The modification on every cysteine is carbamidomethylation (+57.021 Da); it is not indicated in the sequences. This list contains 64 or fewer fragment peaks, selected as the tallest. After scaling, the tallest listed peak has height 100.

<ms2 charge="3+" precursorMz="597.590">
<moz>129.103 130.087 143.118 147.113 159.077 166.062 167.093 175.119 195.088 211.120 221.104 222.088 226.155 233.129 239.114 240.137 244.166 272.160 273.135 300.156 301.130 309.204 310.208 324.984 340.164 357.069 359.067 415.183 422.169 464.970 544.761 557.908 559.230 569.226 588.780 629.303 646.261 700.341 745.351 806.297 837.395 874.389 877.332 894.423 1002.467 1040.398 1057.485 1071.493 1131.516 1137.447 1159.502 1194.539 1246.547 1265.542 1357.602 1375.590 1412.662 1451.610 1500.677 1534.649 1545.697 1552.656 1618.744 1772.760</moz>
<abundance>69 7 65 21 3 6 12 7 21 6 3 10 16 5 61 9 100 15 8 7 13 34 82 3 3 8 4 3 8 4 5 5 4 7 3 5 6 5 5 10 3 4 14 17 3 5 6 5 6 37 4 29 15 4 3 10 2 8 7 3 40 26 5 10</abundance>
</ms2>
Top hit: THTGEKPYACSHCDK [confident]
Monoisotopic mass: 1789.7512 Da | From protein: Transcriptional repressor CTCF (Ctcf, Q61164) | Measured neutral mass: 1789.748 Da | Stretches of unproven order: T1-H2, G4-E5, C13-D14
Peak identities: 147.113: y1; 422.169: y3; 559.230: y4; 646.261: y5; 806.297: y6; 877.332: y7; 1040.398: y8; 1137.447: y9; 569.226: y9 2+; 1265.542: y10; 1451.610: y12; 1552.656: y13; 239.114: b2; 340.164: b3; 129.103: y1-H2O; 130.087: y1-NH3; 1534.649: y13-H2O; 221.104: b2-H2O; 211.120: a2

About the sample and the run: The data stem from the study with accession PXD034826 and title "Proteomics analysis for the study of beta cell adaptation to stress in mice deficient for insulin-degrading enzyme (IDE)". The material is from Mus musculus. The sample: strain: NOD; material: pancreatic islets. The peptides result from digestion with trypsin. Acquisition instrument: timsTOF. The peak lists were processed by MaxQuant, which moves fragments of known charge to their 1+ m/z.